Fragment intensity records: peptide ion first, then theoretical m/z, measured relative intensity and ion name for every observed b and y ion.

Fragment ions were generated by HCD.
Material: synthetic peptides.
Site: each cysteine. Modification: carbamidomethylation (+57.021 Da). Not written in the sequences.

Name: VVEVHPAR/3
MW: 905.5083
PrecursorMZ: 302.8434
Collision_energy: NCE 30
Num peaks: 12
172.108 3 y3 2+
175.119 26 y1
199.144 3 b2
240.638 30 y4 2+
246.156 6 y2
290.172 5 y5 2+
343.209 100 y3
354.693 3 y6 2+
404.227 2 y7 2+
480.268 29 y4
579.336 20 y5
708.379 10 y6

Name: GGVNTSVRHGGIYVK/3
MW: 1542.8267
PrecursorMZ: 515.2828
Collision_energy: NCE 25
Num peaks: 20
115.050 2 b2
147.113 6 y1
214.119 10 b3
246.181 1 y2
328.162 3 b4
387.219 1 y7 2+
429.209 2 b5
454.738 3 b9 2+
465.269 3 y8 2+
483.249 2 b10 2+
558.320 19 y10 2+
568.302 3 b12 2+
579.350 1 y5
608.844 32 y11 2+
636.372 4 y6
649.834 12 b13 2+
665.865 100 y12 2+
699.368 12 b14 2+
715.399 9 y13 2+
773.430 2 y7

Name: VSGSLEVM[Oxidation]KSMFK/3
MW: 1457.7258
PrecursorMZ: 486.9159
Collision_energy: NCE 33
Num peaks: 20
147.113 84 y1
187.108 49 b2
244.129 10 b3
294.181 54 y2
394.196 5 y6 2+
425.222 15 y3
443.730 14 y7 2+
508.251 17 y8 2+
512.254 41 y4
564.793 33 y9 2+
573.288 13 b6
608.309 27 y10 2+
636.820 45 y11 2+
640.349 29 y5
672.356 9 b7
680.336 100 y12 2+
787.384 45 y6
886.453 54 y7
1015.495 52 y8
1128.579 6 y9

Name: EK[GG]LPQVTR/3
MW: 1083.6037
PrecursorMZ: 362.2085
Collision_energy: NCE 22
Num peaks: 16
175.119 6 y1
188.121 3 y3 2+
243.140 2 b3 2+
276.167 44 y2
291.666 4 b4 2+
300.677 57 y5 2+
355.695 3 b5 2+
357.219 5 y6 2+
372.188 16 b2
375.235 100 y3
485.272 32 b3
503.294 27 y4
582.325 4 b4
600.346 26 y5
710.383 9 b5
713.430 2 y6

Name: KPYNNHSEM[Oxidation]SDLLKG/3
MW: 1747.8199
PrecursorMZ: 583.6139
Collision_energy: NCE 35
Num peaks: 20
204.134 81 y2
226.155 11 b2
317.218 14 y3
377.685 8 b6 2+
421.201 5 b7 2+
430.302 5 y4
485.723 8 b8 2+
559.240 11 b9 2+
602.756 5 b10 2+
617.304 5 b5
632.361 3 y6
660.270 100 b11 2+
716.812 19 b12 2+
762.343 5 y13 2+
773.354 3 b13 2+
779.397 11 y7
810.870 8 y14 2+
908.439 3 y8
970.438 3 b8
995.471 3 y9

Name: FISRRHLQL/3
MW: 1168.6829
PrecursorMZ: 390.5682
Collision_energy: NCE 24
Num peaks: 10
132.102 16 y1
260.160 2 y2
261.160 3 b2
330.701 1 b5 2+
399.230 23 b6 2+
455.272 78 y7 2+
455.772 76 b7 2+
511.815 64 y8 2+
519.801 100 b8 2+
660.394 2 b5

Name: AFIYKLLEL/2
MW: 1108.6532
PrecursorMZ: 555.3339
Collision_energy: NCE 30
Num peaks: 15
132.102 35 y1
219.113 100 b2
261.145 8 y2
332.197 18 b3
374.229 3 y3
446.281 11 y7 2+
487.313 4 y4
495.260 4 b4
615.408 33 y5
623.355 3 b5
736.439 17 b6
778.471 82 y6
849.523 12 b7
891.555 53 y7
978.566 12 b8

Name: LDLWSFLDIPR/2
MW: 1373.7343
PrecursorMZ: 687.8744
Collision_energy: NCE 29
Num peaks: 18
175.119 2 y1
229.118 20 b2
272.172 21 y2
342.202 17 b3
385.256 14 y3
500.283 21 y4
517.277 3 y8 2+
528.282 9 b4
613.367 19 y5
615.314 4 b5
760.435 30 y6
762.382 2 b6
847.467 100 y7
875.466 2 b7
990.493 2 b8
1033.547 47 y8
1146.631 6 y9
1261.658 5 y10

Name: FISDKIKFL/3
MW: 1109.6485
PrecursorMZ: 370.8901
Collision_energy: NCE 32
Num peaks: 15
132.102 74 y1
261.160 22 b2
279.170 80 y2
324.726 19 y5 2+
382.239 11 y6 2+
407.265 100 y3
416.750 22 b7 2+
425.755 65 y7 2+
482.297 9 y8 2+
520.349 37 y4
591.314 11 b5
648.444 42 y5
763.471 18 y6
832.493 14 b7
850.503 50 y7

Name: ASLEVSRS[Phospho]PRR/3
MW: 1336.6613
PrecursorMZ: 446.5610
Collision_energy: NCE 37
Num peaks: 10
159.076 20 b2
175.119 100 y1
214.640 47 y3 2+
419.706 6 y6 2+
428.273 16 y3
469.240 13 y7 2+
533.761 18 y8 2+
582.282 3 b10 2+
590.303 3 y9 2+
633.819 4 y10 2+

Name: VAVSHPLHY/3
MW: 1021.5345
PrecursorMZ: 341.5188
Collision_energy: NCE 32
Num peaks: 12
171.113 31 b2
182.081 17 y1
265.142 4 y4 2+
319.140 100 y2
333.672 23 y5 2+
377.188 20 y6 2+
426.722 4 y7 2+
432.224 11 y3
462.240 3 y8 2+
529.277 53 y4
666.336 2 y5
753.368 11 y6

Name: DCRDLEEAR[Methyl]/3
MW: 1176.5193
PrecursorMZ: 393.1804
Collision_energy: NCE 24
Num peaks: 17
189.135 22 y1
216.587 2 b3 2+
260.172 39 y2
274.100 30 b4 2+
276.065 4 b2
316.174 1 y5 2+
330.642 7 b5 2+
389.214 100 y3
395.163 5 b6 2+
432.166 11 b3
451.738 33 y7 2+
518.257 64 y4
531.753 25 y8 2+
547.193 57 b4
631.341 2 y5
660.277 43 b5
789.320 10 b6

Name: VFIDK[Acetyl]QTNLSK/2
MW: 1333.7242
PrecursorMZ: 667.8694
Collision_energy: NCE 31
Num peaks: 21
147.113 7 y1
234.145 23 y2
247.144 82 b2
347.229 8 y3
360.228 4 b3
430.745 7 y7 2+
461.272 15 y4
475.255 3 b4
488.259 5 y8 2+
544.801 14 y9 2+
562.320 26 y5
618.335 7 y10 2+
645.361 3 b5
690.378 24 y6
773.419 1 b6
860.484 33 y7
975.511 100 y8
988.510 1 b8
1088.595 76 y9
1101.594 2 b9
1235.663 9 y10